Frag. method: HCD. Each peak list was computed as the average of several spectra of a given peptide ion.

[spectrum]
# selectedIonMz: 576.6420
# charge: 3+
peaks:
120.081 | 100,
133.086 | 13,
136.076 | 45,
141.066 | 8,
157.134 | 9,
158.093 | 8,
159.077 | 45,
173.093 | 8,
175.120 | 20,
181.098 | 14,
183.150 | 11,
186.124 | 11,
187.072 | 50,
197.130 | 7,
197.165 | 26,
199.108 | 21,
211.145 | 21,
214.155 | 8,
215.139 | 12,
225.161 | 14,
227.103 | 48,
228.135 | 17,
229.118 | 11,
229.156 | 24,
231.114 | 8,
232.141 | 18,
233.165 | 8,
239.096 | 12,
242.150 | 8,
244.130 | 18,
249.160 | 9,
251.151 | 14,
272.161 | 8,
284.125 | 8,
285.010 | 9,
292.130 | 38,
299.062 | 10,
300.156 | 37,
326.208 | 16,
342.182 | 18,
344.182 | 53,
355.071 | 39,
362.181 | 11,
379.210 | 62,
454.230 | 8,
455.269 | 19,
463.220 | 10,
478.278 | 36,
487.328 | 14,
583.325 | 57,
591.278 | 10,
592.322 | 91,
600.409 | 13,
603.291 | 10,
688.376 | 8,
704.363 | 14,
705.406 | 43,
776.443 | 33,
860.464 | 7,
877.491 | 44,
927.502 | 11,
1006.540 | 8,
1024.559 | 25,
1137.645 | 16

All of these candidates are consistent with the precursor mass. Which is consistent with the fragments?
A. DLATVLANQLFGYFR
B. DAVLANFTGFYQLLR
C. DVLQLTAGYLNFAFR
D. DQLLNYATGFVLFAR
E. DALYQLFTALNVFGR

Selected: E, DALYQLFTALNVFGR. b and y ions matched in the spectrum: 3 for A, 2 for B, 1 for C, 1 for D and 15 for E.

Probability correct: 0.99
Annotation: 120.081: F immonium, 136.076: Y immonium, 158.093: y1-NH3, 159.077: a2, 173.093: int. TA, 175.120: y1, 187.072: b2, 214.155: int. QL-CO, 228.135: int. LN, 232.141: y2, 242.150: int. QL, 272.161: a3, 292.130: int. YQ, 300.156: b3, 362.181: y3-NH3, 379.210: y3, 463.220: b4, 478.278: y4, 591.278: b5, 592.322: y5, 688.376: y6-NH3, 704.363: b6, 705.406: y6, 776.443: y7, 860.464: y8-NH3, 877.491: y8, 1006.540: y9-H2O, 1024.559: y9, 1137.645: y10